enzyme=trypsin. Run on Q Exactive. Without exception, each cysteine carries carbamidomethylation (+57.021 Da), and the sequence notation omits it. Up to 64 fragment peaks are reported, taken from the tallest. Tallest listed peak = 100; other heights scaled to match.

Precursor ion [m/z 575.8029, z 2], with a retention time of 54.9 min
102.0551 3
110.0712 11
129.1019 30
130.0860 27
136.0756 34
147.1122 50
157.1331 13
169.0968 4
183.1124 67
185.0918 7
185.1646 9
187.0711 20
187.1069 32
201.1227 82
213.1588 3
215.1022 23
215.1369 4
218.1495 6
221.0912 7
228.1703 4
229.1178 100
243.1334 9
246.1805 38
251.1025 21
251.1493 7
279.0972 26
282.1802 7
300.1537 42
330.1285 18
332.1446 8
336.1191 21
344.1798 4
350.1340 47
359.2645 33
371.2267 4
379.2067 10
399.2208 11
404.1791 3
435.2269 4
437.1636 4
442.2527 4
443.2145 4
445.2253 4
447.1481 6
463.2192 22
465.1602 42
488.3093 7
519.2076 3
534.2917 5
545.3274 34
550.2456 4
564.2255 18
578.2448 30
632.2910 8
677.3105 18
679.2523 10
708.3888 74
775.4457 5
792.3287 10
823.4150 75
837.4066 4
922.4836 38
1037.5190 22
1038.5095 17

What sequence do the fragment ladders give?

The neutral mass of the precursor (m/z 575.8029, 2+) is 1149.591 Da.

y series, C-terminal end first, starting from the mass of water plus a proton (19.018):
y1 147.1122: +128.0944 = K
y2 246.1805: +99.0683 = V
y3 359.2645: +113.0840 = L/I
y4 488.3093: +129.0448 = E
y5 545.3274: +57.0181 = G
y6 708.3888: +163.0614 = Y
y7 823.4150: +115.0262 = D
y8 922.4836: +99.0686 = V
y9 1037.5190: +115.0354 = D
Interval from the last y ion to the full peptide (MH+): 113.08 = L/I

b series, N-terminal end first, starting from the mass of a proton (1.007):
b2 229.1178: +228.1105 = perhaps D + L/I, or E + V, or M + P (order unknown)
b4 443.2145: +214.0967 = perhaps D + V (order unknown)
b ion 792.3287: +349.1142 = residues left unassigned
Going from the last b ion to the whole peptide (MH+ minus water): 340.26 = residues left unassigned

The matched peptide is LDVDYGELVK, calculated mass 1149.592 Da. Note that the steps do not separate L from I.

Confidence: confident
Peak identities: imm E 102.0551, y1-H2O 129.1019, y1-NH3 130.0860, imm Y 136.0756, y1 147.1122, int LV-CO 185.1646, int GE 187.0711, int DV-CO 187.1069, a2 201.1227, int LV 213.1588, int DV 215.1022, int EL-CO 215.1369, int YG 221.0912, y2-H2O 228.1703, b2 229.1178, int EL 243.1334, y2 246.1805, int DY-CO 251.1025, int DY 279.0972, int GEL 300.1537, int DVD 330.1285, int DYG 336.1191, int YGE 350.1340, y3 359.2645, int GELV 399.2208, b4 443.2145, int YGEL 463.2192, int DYGE 465.1602, y4 488.3093, y5 545.3274, y6 708.3888, b7 792.3287, y7 823.4150, y8 922.4836, y9 1037.5190